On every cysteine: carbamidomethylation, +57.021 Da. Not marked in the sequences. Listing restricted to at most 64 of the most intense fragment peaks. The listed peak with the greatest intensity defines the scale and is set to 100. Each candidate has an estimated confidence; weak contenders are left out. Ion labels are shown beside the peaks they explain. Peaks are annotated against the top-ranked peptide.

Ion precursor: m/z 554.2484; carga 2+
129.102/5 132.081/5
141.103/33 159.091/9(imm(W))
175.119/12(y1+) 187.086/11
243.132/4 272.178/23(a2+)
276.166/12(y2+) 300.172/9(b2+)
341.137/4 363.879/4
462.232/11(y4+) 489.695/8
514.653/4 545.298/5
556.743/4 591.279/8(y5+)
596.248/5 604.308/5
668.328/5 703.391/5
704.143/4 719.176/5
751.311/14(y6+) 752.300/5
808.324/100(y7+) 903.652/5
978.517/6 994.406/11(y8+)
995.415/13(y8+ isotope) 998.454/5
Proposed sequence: LWGCEGETR (99%)
PTMs: only the fixed ones; Error: +0.7 ppm; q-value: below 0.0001; Taxon: Mus musculus

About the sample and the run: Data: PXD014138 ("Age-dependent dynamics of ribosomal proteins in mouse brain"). The specimen is from Mus musculus. Experimental condition: strain: CD-1 IGS. Cleavage enzyme: trypsin. Tandem mass spectra were obtained on Orbitrap Fusion.